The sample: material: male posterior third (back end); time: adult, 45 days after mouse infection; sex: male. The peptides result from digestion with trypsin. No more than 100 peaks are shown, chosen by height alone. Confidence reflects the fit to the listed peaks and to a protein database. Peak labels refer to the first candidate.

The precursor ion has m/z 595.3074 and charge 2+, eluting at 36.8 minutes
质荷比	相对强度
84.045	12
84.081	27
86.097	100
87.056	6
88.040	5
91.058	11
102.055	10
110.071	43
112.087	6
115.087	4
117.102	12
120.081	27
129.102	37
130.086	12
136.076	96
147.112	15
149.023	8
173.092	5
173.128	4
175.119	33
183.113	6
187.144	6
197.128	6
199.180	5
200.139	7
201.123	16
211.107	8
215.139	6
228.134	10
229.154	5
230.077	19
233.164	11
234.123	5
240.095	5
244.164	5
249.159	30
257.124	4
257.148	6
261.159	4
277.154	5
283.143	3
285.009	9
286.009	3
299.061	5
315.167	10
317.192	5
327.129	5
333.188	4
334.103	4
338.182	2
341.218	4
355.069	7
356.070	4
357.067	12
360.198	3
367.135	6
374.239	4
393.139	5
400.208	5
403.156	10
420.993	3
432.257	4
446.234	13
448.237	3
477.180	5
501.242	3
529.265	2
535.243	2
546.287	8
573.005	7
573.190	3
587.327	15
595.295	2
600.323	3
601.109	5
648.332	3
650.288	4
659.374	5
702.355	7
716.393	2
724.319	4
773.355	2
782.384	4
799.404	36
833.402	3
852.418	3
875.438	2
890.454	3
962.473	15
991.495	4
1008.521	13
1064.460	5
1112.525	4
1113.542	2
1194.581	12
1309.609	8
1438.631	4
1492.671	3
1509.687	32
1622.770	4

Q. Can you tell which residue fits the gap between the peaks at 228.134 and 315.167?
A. Here the gap is 87.033, a match for serine (S) with its residue mass of 87.032.

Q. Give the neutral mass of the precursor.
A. Taking the proton mass 1.00728 off the m/z and then multiplying by 2 gives 1188.600 Da.

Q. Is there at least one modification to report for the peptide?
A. No.

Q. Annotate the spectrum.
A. 147.11 -> y1, 374.24 -> y3, 546.29 -> y5, 659.37 -> y6, 875.44 -> y8, 962.47 -> y9, 228.13 -> b2, 315.17 -> b3, 129.10 -> y1-H2O, 130.09 -> y1-NH3, 529.27 -> y5-NH3, 211.11 -> b2-NH3, 200.14 -> a2, 84.05 -> immonium E-H2O, 84.08 -> immonium K-NH3, 86.10 -> immonium L/I, 87.06 -> immonium N, 88.04 -> immonium D, 102.06 -> immonium E

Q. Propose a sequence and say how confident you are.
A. VQSSELGDNLK
Est. probability: 99%
Alternative assignments: none
Probably co-isolated: YIAEDADRKYDEAAR (3+), giving 175.12 -> y1, 277.15 -> b2, 317.19 -> y3, 446.23 -> y4, 724.32 -> y6, 852.42 -> y7, 1008.52 -> y8, 1194.58 -> y10, 1309.61 -> y11, 1509.69 -> y13, 1622.77 -> y14